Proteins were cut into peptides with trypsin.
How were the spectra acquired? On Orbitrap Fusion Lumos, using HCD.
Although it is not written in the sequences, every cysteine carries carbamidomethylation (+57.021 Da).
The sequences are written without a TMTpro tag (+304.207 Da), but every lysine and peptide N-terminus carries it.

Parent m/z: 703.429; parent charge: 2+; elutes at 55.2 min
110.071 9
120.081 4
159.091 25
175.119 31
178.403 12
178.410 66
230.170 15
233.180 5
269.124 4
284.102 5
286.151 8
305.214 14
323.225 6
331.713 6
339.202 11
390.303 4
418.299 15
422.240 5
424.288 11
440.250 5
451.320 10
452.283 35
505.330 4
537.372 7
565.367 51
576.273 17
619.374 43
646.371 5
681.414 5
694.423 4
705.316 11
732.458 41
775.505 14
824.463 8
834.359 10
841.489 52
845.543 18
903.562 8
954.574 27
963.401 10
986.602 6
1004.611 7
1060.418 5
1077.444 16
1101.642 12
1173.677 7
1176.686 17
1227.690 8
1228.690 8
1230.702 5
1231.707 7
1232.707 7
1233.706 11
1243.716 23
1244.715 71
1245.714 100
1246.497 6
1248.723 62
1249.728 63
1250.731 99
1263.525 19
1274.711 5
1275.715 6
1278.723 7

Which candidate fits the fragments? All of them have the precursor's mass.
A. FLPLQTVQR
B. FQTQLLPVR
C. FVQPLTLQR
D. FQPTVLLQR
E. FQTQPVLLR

A
Matches (b and y ions) = 8 for A, 3 for B, 3 for C, 3 for D and 3 for E.

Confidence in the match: 99%
Assigned peaks: 841.489 y7 | 565.367 b2 | 452.283 b1 | 175.119 y1 | 954.574 y8 | 775.505 b4 | 305.214 tag ion | 424.288 a1 | 339.202 internal PLQ | 824.463 y7-NH3 | 286.151 y2-NH3 | 903.562 b5 | 1004.611 b6 | 537.372 a2 | 986.602 b6-H2O | 440.250 internal PLQT | 120.081 F immonium | 694.423 p-H2O^2